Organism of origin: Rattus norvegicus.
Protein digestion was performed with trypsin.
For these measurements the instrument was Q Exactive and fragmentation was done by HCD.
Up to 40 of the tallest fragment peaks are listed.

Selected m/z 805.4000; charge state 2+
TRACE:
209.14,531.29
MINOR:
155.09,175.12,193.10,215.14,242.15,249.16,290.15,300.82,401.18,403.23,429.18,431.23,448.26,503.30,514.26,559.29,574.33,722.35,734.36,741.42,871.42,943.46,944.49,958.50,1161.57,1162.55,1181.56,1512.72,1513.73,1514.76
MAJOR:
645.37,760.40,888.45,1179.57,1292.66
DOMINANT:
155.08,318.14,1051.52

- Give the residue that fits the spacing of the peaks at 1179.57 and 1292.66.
  gap=113.09; residue=leucine or isoleucine (L/I); residue mass=113.08

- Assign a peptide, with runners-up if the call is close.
  PGYLQYQDAANTLR 0.99

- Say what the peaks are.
  b3 318.14
y9 1051.52
b2 155.08
y10 1179.57
y8 888.45
y6 645.37
y11 1292.66
y7 760.40
a4 403.23
y1 175.12
b4 431.23
y10-NH3 1162.55
b5 559.29
a3 290.15
int. LQ 242.15
y5 574.33
y4 503.30
y10-H2O 1161.57
b6 722.35
y8-NH3 871.42
int. TL 215.14

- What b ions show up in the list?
  b2, b3, b4, b5 and b6.